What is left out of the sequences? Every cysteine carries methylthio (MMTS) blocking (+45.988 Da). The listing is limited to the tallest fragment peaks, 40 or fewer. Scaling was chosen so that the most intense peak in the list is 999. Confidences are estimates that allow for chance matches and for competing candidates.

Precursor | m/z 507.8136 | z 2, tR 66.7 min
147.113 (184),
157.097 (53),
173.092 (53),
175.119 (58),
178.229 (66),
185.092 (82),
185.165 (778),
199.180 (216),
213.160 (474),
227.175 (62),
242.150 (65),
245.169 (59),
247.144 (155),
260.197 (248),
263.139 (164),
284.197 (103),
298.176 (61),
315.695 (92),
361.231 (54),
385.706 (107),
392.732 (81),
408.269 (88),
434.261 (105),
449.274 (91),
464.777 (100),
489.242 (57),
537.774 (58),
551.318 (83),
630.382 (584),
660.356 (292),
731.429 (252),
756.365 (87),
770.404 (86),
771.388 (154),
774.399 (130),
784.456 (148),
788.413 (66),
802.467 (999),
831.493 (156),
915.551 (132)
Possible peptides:
  VLATPVTVSK 0.99
Elemental formula: C46H83N11O14
Monoisotopic mass: 1013.6121 Da
Mass error: +0.5 ppm
Intensity explained: 60%
Bond coverage: 6 of 9
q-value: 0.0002
Residues the ladder does not order: P5-V6, T7-S9
Annotated peaks:
147.113 (184) (y1),
157.097 (53) (n/a),
173.092 (53) (int. AT),
175.119 (58) (n/a),
178.229 (66) (n/a),
185.092 (82) (n/a),
185.165 (778) (a2),
199.180 (216) (n/a),
213.160 (474) (b2),
227.175 (62) (n/a),
242.150 (65) (n/a),
245.169 (59) (n/a),
247.144 (155) (n/a),
260.197 (248) (n/a),
263.139 (164) (n/a),
284.197 (103) (b3),
298.176 (61) (int. TPV),
315.695 (92) (y6^2),
361.231 (54) (n/a),
385.706 (107) (n/a),
392.732 (81) (y8-H2O^2),
408.269 (88) (n/a),
434.261 (105) (y4),
449.274 (91) (y9-H2O^2),
464.777 (100) (n/a),
489.242 (57) (n/a),
537.774 (58) (n/a),
551.318 (83) (n/a),
630.382 (584) (y6),
660.356 (292) (n/a),
731.429 (252) (y7),
756.365 (87) (n/a),
770.404 (86) (n/a),
771.388 (154) (n/a),
774.399 (130) (n/a),
784.456 (148) (y8-H2O),
788.413 (66) (n/a),
802.467 (999) (y8),
831.493 (156) (n/a),
915.551 (132) (y9)

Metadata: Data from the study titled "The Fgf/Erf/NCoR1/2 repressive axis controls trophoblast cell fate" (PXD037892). The sample was sourced from Mus musculus. The study asks how Fgf/Erk signalling inhibition in mouse trophoblast stem cells turns the repressor Erf into a partner of the NCoR1/2 co-repressor complex to drive differentiation. Flag-tagged Erf or Tbl1x was pulled down from nuclear extracts of PD0325901-treated cells and interactors were identified by mass spectrometry. These two runs are Tbl1x-3xFlag pull-downs after PD treatment. Experimental condition: strain: TSGFP trophoblast stem cell line; material: trophoblast stem cells; genotype: Tbl1x-3xFlag overexpression; treatment: PD0325901; dose: 3 µM; extract: anti-FLAG co-immunoprecipitation of nuclear extract, on-bead digest; method: Orbitrap Fusion Lumos. The sample was digested using trypsin. Fragmentation used: HCD.